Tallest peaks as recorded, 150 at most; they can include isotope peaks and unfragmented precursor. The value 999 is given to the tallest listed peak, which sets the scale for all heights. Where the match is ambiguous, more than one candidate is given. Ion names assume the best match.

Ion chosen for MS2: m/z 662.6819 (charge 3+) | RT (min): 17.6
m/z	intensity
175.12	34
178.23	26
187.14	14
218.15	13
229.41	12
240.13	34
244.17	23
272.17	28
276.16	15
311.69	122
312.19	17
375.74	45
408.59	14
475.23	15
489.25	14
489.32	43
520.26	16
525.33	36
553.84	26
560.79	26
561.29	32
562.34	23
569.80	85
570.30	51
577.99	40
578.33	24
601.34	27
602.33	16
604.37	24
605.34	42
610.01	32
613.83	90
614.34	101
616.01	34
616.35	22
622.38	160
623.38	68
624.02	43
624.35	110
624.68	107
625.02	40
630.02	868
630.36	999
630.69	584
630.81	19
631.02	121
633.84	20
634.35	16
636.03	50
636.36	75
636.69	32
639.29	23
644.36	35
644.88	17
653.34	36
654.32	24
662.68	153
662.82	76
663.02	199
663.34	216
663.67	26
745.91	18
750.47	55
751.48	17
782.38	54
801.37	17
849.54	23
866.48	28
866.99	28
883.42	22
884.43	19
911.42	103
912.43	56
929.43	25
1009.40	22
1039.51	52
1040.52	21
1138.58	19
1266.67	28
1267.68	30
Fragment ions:
630.36 precursor-H3PO4^3 13C
630.02 precursor-H3PO4^3
630.69 precursor-H3PO4^3 13C2
663.02 precursor^3 13C
622.38 y5
662.68 precursor^3
311.69 y5^2
631.02 precursor-H3PO4^3 13C3
911.42 b9-H3PO4
569.80 b11-H3PO4^2
623.38 y5 13C
912.43 b9-H3PO4 13C
750.47 y6
782.38 b8-H3PO4
1039.51 b10-H3PO4
570.30 b11-H3PO4^2 13C
375.74 y6^2
489.32 y8^2
525.33 y4
653.34 b7-H3PO4
175.12 y1
1267.68 b12-H3PO4 13C
272.17 y2
1266.67 b12-H3PO4
553.84 y9^2
849.54 y7
1009.40 b9
1040.52 b10-H3PO4 13C
633.84 b12-H3PO4^2
1138.58 b11-H3PO4
745.91 y13-H3PO4^2
312.19 y5^2 13C
751.48 y6 13C
634.35 b12-H3PO4^2 13C
520.26 b10-H3PO4^2
Shortlist:
  AGLREGS[+79.9663]EEKVKPPRPR, probability 99%
Elemental formula: C81H141N28O28P
Calculated monoisotopic mass: 1985.0208 Da
Error: +1.6 ppm
Share of listed intensity explained: 71%
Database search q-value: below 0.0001
Protein: Band 4.1-like protein 1 (Epb41l1, Q9Z2H5)
Location: 558-574
Taxon: Mus musculus
Observed mass: 1985.024 Da
Stretches of unproven order: A1-E8, P14-R15

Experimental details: This one is from Mus musculus. Recorded for this sample: strain: C57; material: sensorimotor cortex homogenate; treatment: alpha-synuclein preformed fibrils; time: 3 months post-injection; extract: phosphopeptide enrichment (PolyMAC). The peptides come from proteins digested with trypsin. Fragment spectra were generated by HCD and measured on Orbitrap Fusion Lumos.